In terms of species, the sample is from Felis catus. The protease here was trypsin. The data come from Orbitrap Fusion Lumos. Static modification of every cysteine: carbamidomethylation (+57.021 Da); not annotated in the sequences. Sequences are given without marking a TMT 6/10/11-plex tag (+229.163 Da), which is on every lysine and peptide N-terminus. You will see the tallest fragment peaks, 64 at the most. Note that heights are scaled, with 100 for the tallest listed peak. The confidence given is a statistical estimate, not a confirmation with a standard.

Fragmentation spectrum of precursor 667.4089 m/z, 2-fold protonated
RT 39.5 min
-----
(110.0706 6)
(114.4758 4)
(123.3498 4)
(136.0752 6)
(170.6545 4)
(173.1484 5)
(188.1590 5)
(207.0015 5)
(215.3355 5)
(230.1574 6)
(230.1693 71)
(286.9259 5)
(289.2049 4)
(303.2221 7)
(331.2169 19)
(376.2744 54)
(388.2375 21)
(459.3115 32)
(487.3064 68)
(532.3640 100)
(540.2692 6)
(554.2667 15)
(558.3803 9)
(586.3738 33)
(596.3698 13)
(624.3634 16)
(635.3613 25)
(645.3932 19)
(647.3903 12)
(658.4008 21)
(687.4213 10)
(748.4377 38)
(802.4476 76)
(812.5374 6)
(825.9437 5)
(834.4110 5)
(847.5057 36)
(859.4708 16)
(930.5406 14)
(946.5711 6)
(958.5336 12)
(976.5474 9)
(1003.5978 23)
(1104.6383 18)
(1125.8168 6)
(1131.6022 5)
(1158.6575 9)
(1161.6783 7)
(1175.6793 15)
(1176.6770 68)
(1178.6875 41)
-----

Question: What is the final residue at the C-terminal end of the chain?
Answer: K = lysine.

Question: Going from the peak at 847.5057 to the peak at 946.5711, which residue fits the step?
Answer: The gap equals 99.0654 and corresponds to valine (V), which has a residue mass of 99.0684.

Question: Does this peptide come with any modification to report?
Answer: No, nothing to report.

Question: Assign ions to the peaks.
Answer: 376.2744: y1 | 532.3640: y3 | 647.3903: y4 | 748.4377: y5 | 847.5057: y6 | 946.5711: y7 | 1003.5978: y8 | 331.2169: b1 | 388.2375: b2 | 487.3064: b3 | 586.3738: b4 | 687.4213: b5 | 802.4476: b6 | 859.4708: b7 | 958.5336: b8 | 303.2221: a1 | 459.3115: a3 | 558.3803: a4 | 930.5406: a8 | 658.4008: p-H2O++ | 230.1693: whole tag

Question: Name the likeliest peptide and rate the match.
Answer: TGVVTDGVK (99%)

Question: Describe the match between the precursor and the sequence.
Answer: The calculated m/z is 667.4082, so the error is +1.0 ppm.

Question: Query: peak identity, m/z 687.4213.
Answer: The m/z 687.4213 peak is b5, meaning the first 5 residues (TGVVT), charge 1+.

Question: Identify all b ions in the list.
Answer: b1, b2, b3, b4, b5, b6, b7 and b8.

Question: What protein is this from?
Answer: Electron transfer flavoprotein subunit beta (Etfb, M3VZA6), residues 27 to 35.